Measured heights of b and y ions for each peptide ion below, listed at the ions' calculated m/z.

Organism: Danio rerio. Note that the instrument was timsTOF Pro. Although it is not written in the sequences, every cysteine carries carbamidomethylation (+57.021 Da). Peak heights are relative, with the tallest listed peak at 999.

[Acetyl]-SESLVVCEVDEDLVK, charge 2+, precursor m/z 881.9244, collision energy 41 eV
459.21;999 [b4]
558.28;818 [b5]
1106.50;320 [y9]
718.36;300 [y6]
657.35;297 [b6]
359.27;268 [y3]
603.33;193 [y5]
946.47;167 [y8]
259.09;164 [b2]
1205.57;150 [y10]
817.43;144 [y7]
346.12;98 [b3]
246.18;95 [y2]
1045.49;89 [b9]
474.29;66 [y4]
817.38;58 [b7]
1304.64;32 [y11]
946.42;29 [b8]
1417.72;26 [y12]

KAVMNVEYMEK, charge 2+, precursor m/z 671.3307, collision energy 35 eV
407.20;999 [y3]
276.16;543 [y2]
570.26;416 [y4]
299.21;396 [b3]
699.30;369 [y5]
430.25;335 [b4]
912.41;241 [y7]
1213.56;241 [y10]
798.37;235 [y6]
643.36;208 [b6]
935.47;161 [b8]
1043.45;154 [y8]
544.29;148 [b5]
772.40;148 [b7]
1142.52;141 [y9]
1066.51;127 [b9]
1195.55;74 [b10]

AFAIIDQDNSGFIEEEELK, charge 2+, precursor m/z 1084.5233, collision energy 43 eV
647.32;999 [y5]
403.23;533 [b4]
776.37;533 [y6]
1075.51;500 [b10]
516.32;488 [b5]
1180.57;443 [y10]
219.11;427 [b2]
290.15;427 [b3]
389.24;387 [y3]
518.28;387 [y4]
631.34;337 [b6]
260.20;314 [y2]
759.40;292 [b7]
874.43;264 [b8]
1409.64;264 [y12]
1132.53;247 [b11]
1650.76;213 [b15]
889.45;191 [y7]
1036.52;191 [y8]
1521.72;123 [b14]
1093.54;118 [y9]
1279.60;112 [b12]
988.47;107 [b9]
1392.68;73 [b13]
1652.73;62 [y14]
1294.62;56 [y11]
1537.70;56 [y13]

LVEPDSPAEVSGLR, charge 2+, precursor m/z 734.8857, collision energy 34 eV
731.40;999 [y7]
213.16;960 [b2]
915.49;884 [y9]
342.20;807 [b3]
660.37;807 [y6]
828.46;807 [y8]
531.32;500 [y5]

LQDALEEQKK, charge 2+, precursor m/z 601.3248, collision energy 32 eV
275.21;999 [y2]
242.15;839 [b2]
357.18;767 [b3]
670.34;749 [b6]
960.50;642 [y8]
1088.56;624 [y9]
661.35;606 [y5]
403.27;428 [y3]
532.31;375 [y4]
541.30;196 [b5]
774.44;196 [y6]
428.21;178 [b4]
845.47;178 [y7]

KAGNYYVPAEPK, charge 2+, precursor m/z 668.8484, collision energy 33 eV
796.40;999 [b7]
244.17;795 [y2]
541.30;785 [y5]
534.27;332 [b5]
640.37;325 [y6]
371.20;321 [b4]
697.33;318 [b6]
803.43;297 [y7]
1093.53;235 [b10]
1208.59;228 [y11]
893.45;180 [b8]
257.16;162 [b3]
373.21;149 [y3]
1080.54;128 [y9]
1190.58;128 [b11]
966.49;121 [y8]
964.49;90 [b9]
444.25;76 [y4]
1137.56;35 [y10]

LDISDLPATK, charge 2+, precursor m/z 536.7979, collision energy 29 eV
731.39;999 [y7]
229.12;541 [b2]
416.25;477 [y4]
644.36;464 [y6]
529.33;380 [y5]
825.44;354 [b8]
342.20;329 [b3]
319.20;309 [y3]
844.48;284 [y8]
429.23;258 [b4]
959.50;232 [y9]
926.48;213 [b9]
248.16;161 [y2]
544.26;161 [b5]

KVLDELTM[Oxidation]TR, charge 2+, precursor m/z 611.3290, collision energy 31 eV
637.33;999 [y5]
341.25;685 [b3]
994.49;628 [y8]
228.17;564 [b2]
276.17;385 [y2]
881.40;307 [y7]
698.41;278 [b6]
766.38;257 [y6]
524.25;200 [y4]
456.28;164 [b4]
1093.56;143 [y9]
946.49;136 [b8]
585.32;114 [b5]